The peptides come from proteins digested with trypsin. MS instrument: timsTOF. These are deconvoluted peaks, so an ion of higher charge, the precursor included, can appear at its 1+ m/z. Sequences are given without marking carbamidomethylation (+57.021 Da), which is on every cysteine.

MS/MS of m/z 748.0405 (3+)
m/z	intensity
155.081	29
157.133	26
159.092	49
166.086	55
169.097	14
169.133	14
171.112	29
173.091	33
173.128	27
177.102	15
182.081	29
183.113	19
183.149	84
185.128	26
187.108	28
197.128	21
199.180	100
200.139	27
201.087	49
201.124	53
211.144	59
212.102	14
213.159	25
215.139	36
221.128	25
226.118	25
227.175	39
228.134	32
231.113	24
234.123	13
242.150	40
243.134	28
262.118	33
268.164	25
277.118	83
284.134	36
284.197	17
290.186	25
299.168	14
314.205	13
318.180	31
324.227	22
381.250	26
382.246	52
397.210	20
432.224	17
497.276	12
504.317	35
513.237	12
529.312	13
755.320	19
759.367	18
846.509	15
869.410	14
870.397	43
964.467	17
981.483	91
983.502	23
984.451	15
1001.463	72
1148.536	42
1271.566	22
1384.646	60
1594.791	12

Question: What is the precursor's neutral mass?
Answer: 2241.100 Da = 3 × (m/z − 1.00728).

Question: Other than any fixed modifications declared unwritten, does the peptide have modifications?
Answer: No, none to report.

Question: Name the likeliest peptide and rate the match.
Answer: IIGPLEDNELFNQDDFHLL [0.99]

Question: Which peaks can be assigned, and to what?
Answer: 199.180 is a(2), 981.483 is b(9), 1001.463 is y(8), 382.246 is y(3), 870.397 is y(7)-NH3, 1148.536 is y(9), 227.175 is b(2), 381.250 is b(4), 268.164 is internal-IGP, 397.210 is internal-GPLE, 759.367 is y(6), 964.467 is b(9)-NH3, 284.197 is b(3), 869.410 is y(7)-H2O, 529.312 is y(4)

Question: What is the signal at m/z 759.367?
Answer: The m/z 759.367 peak is y(6), meaning the last 6 residues (DDFHLL), charge 1+.

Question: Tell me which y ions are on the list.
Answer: y3, y4, y6, y8 and y9.